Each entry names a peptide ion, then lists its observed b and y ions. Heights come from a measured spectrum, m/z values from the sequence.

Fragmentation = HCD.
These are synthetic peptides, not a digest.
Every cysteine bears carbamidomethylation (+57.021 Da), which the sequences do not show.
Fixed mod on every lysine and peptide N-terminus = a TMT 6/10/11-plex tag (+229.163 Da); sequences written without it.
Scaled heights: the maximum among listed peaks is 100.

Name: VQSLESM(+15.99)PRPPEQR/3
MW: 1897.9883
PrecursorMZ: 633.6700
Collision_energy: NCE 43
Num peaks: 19
175.119 62 y1
265.140 2 y4²⁺
303.178 100 y2
313.666 19 y5²⁺
329.239 34 b1
432.220 5 y3
440.243 18 y7²⁺
457.297 32 b2
529.273 17 y4
544.329 58 b3
557.277 2 y9²⁺
626.326 84 y5
637.342 2 b9²⁺
657.413 31 b4
782.427 1 y6
786.456 29 b5
798.916 1 b12²⁺
873.488 15 b6
879.480 2 y7

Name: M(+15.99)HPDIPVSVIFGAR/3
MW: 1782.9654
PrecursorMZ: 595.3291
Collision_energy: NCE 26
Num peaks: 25
175.119 3 y1
257.636 2 b2²⁺
303.178 6 y3
363.676 100 b4²⁺
377.206 2 b1
420.218 86 b5²⁺
450.246 18 y4
468.744 26 b6²⁺
473.279 75 y9²⁺
514.265 36 b2
518.278 19 b7²⁺
529.821 6 y10²⁺
561.794 8 b8²⁺
563.330 23 y5
611.317 5 b3
635.861 13 y12²⁺
662.398 14 y6
667.871 4 b10²⁺
726.344 17 b4
749.430 60 y7
839.428 48 b5
848.499 19 y8
945.552 96 y9
1058.636 7 y10
1173.663 1 y11

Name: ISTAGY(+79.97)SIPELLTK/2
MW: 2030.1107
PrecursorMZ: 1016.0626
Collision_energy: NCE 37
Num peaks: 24
343.254 55 b1
376.276 50 y1
430.286 31 b2
477.323 50 y2
531.334 27 b3
590.407 29 y3
602.371 25 b4
659.393 16 b5
703.492 22 y4
832.534 4 y5
902.422 13 b6
929.587 100 y6
989.454 21 b7
1042.671 7 y7
1102.538 22 b8
1129.703 9 y8
1328.634 5 b10
1372.733 2 y9
1429.754 5 y10
1441.718 3 b11
1500.791 3 y11
1554.802 2 b12
1601.839 2 y12
1688.871 4 y13

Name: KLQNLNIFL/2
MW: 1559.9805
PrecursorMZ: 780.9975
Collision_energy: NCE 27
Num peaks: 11
279.170 5 y2
471.810 3 b4²⁺
528.352 9 b5²⁺
585.374 47 b6²⁺
587.428 2 b1
641.916 100 b7²⁺
715.450 57 b8²⁺
828.571 1 b3
1055.698 2 b5
1169.741 2 b6
1282.825 2 b7

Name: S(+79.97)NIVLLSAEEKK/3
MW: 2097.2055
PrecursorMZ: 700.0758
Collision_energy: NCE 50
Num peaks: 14
376.276 100 y1
397.169 11 b1
431.792 3 y3²⁺
511.211 5 b2
531.832 2 y5²⁺
624.296 17 b3
688.432 4 y8²⁺
723.364 8 b4
733.534 8 y2
862.576 4 y3
991.619 5 y4
1062.656 4 y5
1149.688 7 y6
1262.772 3 y7

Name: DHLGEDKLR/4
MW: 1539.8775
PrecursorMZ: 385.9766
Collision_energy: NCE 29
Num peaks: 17
175.119 6 y1
241.632 13 b2²⁺
298.174 2 b3²⁺
323.234 9 y3²⁺
326.684 2 b4²⁺
345.197 17 b1
353.884 2 y7³⁺
380.748 6 y4²⁺
391.206 1 b5²⁺
399.570 2 y8³⁺
418.568 4 b7³⁺
445.269 7 y5²⁺
448.719 2 b6²⁺
456.263 2 b8³⁺
473.780 100 y6²⁺
482.256 40 b2
530.322 22 y7²⁺

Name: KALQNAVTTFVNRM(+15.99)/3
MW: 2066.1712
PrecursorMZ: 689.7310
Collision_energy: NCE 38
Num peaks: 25
166.053 9 y1
294.218 15 b1²⁺
329.736 32 b2²⁺
386.278 37 b3²⁺
436.197 2 y3
450.308 54 b4²⁺
507.329 100 b5²⁺
535.266 2 y4
542.848 70 b6²⁺
587.428 13 b1
592.382 28 b7²⁺
642.906 14 b8²⁺
658.465 7 b2
682.334 2 y5
693.429 6 b9²⁺
766.964 2 b10²⁺
771.549 6 b3
783.382 2 y6
816.498 2 b11²⁺
873.519 3 b12²⁺
884.429 3 y7
899.608 5 b4
1013.651 5 b5
1084.688 3 b6
1183.756 2 b7

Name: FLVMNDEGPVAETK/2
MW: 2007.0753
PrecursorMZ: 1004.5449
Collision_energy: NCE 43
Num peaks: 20
376.276 24 y1
377.239 100 b1
477.323 30 y2
490.323 90 b2
589.391 44 b3
606.366 14 y3
677.403 17 y4
720.432 13 b4
776.472 1 y5
834.474 6 b5
873.524 8 y6
930.546 10 y7
949.501 16 b6
1059.588 4 y8
1078.544 5 b7
1135.566 6 b8
1174.615 2 y9
1232.618 1 b9
1331.687 1 b10
1402.724 1 b11

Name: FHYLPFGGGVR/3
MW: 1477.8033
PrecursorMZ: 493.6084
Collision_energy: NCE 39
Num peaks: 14
175.119 12 y1
257.652 16 b2²⁺
339.184 8 b3²⁺
345.190 8 y7²⁺
377.239 26 b1
388.230 3 y4
395.726 1 b4²⁺
445.252 28 y5
514.298 100 b2
592.320 33 y6
677.361 24 b3
689.373 62 y7
790.445 5 b4
802.457 3 y8

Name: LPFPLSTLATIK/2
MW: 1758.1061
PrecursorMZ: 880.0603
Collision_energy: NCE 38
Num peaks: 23
343.254 100 b1
376.276 41 y1
440.307 12 b2
489.360 18 y2
586.876 5 y9²⁺
587.375 26 b3
590.407 27 y3
660.410 2 y10²⁺
661.445 29 y4
708.937 3 y11²⁺
774.529 13 y5
797.512 6 b5
875.576 12 y6
884.544 3 b6
962.608 15 y7
985.592 4 b7
1075.692 4 y8
1098.676 4 b8
1169.713 3 b9
1172.745 24 y9
1270.761 3 b10
1319.814 2 y10
1416.866 26 y11

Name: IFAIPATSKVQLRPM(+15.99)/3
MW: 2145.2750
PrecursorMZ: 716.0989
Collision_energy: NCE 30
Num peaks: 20
263.106 40 y2
343.254 80 b1
419.207 7 y3
490.323 33 b2
561.360 60 b3
602.358 7 y8²⁺
652.882 7 y9²⁺
660.350 13 y5
674.444 93 b4
736.926 100 y11²⁺
743.974 20 b10²⁺
759.418 7 y6
793.469 13 y12²⁺
808.003 20 b11²⁺
828.987 20 y13²⁺
864.545 20 b12²⁺
902.521 80 y14²⁺
942.595 7 b13²⁺
943.581 7 b7
1472.846 20 y11

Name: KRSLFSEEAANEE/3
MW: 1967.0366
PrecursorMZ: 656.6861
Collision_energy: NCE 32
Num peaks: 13
148.060 15 y1
277.103 4 y2
372.268 2 b2²⁺
391.146 3 y3
415.784 1 b3²⁺
545.860 6 b5²⁺
589.377 4 b6²⁺
653.898 25 b7²⁺
718.419 100 b8²⁺
753.938 87 b9²⁺
789.456 64 b10²⁺
846.478 59 b11²⁺
910.999 8 b12²⁺